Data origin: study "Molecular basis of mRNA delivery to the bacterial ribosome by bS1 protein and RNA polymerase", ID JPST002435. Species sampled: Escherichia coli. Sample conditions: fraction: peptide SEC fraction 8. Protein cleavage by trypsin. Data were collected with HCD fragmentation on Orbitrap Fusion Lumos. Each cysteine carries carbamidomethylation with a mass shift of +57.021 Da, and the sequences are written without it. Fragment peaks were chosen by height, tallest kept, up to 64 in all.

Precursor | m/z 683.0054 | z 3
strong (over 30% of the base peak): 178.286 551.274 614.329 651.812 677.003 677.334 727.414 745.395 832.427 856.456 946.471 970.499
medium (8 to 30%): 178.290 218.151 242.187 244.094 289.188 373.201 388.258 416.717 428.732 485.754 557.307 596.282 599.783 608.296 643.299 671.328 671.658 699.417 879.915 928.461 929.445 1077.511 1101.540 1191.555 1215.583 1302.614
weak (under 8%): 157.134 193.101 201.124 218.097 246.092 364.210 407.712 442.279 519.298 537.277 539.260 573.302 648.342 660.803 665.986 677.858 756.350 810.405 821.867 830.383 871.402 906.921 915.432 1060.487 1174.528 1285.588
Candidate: RATIDGLENMNSPEMVAAK (0.99)
PTMs: none; Chemical formula: C84H143N25O30S2; Theoretical neutral mass: 2045.9874 Da; Error: +3.4 ppm; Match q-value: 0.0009
Identified fragments: 201.12 (y2-NH3), 218.10 (internal-NM-CO), 218.15 (y2), 244.09 (internal-EN), 246.09 (internal-NM), 289.19 (y3), 364.21 (b7++), 373.20 (y7++), 388.26 (y4), 407.71 (y8-H2O++), 416.72 (y8++), 428.73 (b8++), 442.28 (b4), 485.75 (b9++), 519.30 (y5), 539.26 (y10++), 551.27 (b10++), 557.31 (b5), 596.28 (y11++), 599.78 (b11-NH3++), 608.30 (b11++), 614.33 (b6), 643.30 (b12-NH3++), 648.34 (y6), 651.81 (b12++), 660.80 (y12++), 677.00 (precursor-H2O+++), 677.33 (precursor-NH3+++), 699.42 (a7), 727.41 (b7), 745.40 (y7), 756.35 (b14-NH3++), 821.87 (b15-NH3++), 830.38 (b15++), 832.43 (y8), 856.46 (b8), 871.40 (b16-NH3++), 879.92 (b16++), 906.92 (b17-NH3++), 915.43 (b17++), 928.46 (y9-H2O), 929.45 (y9-NH3), 946.47 (y9), 970.50 (b9), 1060.49 (y10-NH3), 1077.51 (y10), 1101.54 (b10), 1174.53 (y11-NH3), 1191.56 (y11), 1215.58 (b11), 1285.59 (b12-NH3), 1302.61 (b12)